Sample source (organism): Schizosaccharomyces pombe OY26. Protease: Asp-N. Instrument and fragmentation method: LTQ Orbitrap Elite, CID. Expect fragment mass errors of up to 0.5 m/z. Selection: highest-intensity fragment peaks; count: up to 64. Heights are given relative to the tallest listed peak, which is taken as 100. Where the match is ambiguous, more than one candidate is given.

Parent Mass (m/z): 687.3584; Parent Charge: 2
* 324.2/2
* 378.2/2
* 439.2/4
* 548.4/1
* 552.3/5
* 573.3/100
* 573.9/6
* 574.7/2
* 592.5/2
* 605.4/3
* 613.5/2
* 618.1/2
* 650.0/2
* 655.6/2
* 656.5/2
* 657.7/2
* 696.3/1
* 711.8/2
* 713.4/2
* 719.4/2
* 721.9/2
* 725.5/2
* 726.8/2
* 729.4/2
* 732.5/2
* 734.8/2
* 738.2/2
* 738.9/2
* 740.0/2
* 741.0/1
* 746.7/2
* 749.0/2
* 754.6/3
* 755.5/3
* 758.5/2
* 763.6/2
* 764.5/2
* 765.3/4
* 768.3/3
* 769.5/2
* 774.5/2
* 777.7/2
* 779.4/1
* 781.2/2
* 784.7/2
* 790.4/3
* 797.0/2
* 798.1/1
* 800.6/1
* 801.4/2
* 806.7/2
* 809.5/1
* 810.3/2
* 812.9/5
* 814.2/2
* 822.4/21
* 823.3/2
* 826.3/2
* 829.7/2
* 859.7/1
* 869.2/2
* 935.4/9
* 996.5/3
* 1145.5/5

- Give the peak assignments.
  y4+ 378.2; y7+ +GGI 605.4; y8+ +C(+57.02) 765.3; y9+ +G 822.4; y10+ +I 935.4; y12+ +PI 1145.5; y12++ 573.3; b4+ 439.2; b5+ +I 552.3; b10+ 996.5; y9+ iso1 823.3

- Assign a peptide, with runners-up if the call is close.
  #1 DIPIIGC(+57.02)GGISSGK - 99%

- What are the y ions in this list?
  y4, y7, y8, y9, y10 and y12.

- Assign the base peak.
  The peak at m/z 573.3 comes from y12++, that is, the last 12 residues (PIIGCGGISSGK), charge 2+.

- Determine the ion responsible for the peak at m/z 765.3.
  You are looking at y8+ at m/z 765.3, which corresponds to the last 8 residues (CGGISSGK), charge 1+.

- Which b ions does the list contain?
  b4, b5 and b10.